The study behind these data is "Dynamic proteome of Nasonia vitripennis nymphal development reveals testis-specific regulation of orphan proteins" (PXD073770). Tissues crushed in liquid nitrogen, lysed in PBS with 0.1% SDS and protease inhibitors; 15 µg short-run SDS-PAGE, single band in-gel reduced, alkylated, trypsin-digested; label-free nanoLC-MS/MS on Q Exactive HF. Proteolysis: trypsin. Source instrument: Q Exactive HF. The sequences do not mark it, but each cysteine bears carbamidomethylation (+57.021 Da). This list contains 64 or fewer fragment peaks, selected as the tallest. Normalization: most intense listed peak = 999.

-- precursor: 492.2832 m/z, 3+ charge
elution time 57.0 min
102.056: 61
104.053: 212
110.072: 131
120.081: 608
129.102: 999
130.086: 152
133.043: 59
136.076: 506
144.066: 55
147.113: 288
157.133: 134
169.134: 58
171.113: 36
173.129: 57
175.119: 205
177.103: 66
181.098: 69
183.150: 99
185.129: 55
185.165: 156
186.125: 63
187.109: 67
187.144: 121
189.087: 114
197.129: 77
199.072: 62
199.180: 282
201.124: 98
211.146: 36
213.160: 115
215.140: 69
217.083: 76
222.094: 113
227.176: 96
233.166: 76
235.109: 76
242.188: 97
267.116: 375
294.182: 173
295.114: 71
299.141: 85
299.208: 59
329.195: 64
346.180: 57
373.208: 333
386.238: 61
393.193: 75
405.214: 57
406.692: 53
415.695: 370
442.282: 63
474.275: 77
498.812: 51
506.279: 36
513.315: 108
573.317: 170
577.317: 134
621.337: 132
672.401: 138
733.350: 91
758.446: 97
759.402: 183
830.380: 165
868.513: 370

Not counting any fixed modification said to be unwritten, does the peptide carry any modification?
No modifications to list.

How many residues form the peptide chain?
13 residues.

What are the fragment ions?
* 147.11 = y1
* 373.21 = y3
* 187.11 = y3++
* 573.32 = y5
* 672.40 = y6
* 386.24 = y7++
* 868.51 = y8
* 498.81 = y9++
* 295.11 = b2
* 129.10 = y1-H2O
* 130.09 = y1-NH3
* 267.12 = a2
* 102.06 = immonium E
* 104.05 = immonium M
* 136.08 = immonium Y

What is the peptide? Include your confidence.
* MYALKPVVSLPEK, probability 0.99

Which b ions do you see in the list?
b2.